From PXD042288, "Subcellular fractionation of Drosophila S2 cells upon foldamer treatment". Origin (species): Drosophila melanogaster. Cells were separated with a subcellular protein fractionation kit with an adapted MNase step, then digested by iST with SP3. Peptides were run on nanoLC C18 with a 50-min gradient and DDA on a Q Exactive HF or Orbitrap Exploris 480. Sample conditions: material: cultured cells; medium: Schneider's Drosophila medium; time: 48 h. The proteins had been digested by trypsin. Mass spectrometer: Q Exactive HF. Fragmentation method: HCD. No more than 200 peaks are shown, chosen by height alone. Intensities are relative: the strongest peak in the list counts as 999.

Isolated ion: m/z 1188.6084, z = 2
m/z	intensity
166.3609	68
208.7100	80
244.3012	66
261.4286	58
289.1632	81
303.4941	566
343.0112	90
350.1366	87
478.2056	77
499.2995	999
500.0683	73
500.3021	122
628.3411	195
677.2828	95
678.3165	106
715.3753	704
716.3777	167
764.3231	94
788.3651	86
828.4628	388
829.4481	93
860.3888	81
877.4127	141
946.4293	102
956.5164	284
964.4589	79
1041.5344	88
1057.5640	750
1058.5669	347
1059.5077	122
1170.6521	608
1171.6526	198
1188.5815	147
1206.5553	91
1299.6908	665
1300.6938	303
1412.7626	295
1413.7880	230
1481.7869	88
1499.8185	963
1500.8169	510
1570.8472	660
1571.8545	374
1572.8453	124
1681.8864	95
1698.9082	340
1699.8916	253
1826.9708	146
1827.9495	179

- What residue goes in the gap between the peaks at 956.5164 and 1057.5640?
  Gap 101.0476: threonine (T), residue mass 101.0477.

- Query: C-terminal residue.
  R, that is, arginine.

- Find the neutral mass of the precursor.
  With 1.00728 as the proton mass, (m/z − 1.00728) × 2 = 2375.202 Da.

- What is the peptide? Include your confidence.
  LSYGEQQASLEITQISEPINR
Assignment confidence: secure

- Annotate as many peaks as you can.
    499.2995 y4
  1499.8185 y13
  1057.5640 y9
  715.3753 y6
  1299.6908 y11
  1570.8472 y14
  1170.6521 y10
  1500.8169 y13 isotope
  828.4628 y7
  1571.8545 y14 isotope
  1058.5669 y9 isotope
  1698.9082 y15
  1300.6938 y11 isotope
  1412.7626 y12
  956.5164 y8
  1171.6526 y10 isotope
  628.3411 y5
  716.3777 y6 isotope
  1826.9708 y16
  877.4127 b8
  1572.8453 y14 2nd isotope
  1059.5077 b10-H2O
  500.3021 y4 isotope
  678.3165 b6
  946.4293 b9-H2O
  1681.8864 y15-NH3
  1206.5553 b11
  1481.7869 y13-H2O
  350.1366 int(YGE)
  788.3651 b7-H2O
  860.3888 b8-NH3
  289.1632 y2

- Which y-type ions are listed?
  y2, y4, y5, y6, y7, y8, y9, y10, y11, y12, y13, y14, y15 and y16.

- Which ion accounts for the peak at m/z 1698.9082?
  The annotation at m/z 1698.9082 is y15, which stands for the last 15 residues (QASLEITQISEPINR), charge 1+.

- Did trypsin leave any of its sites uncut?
  The peptide contains none.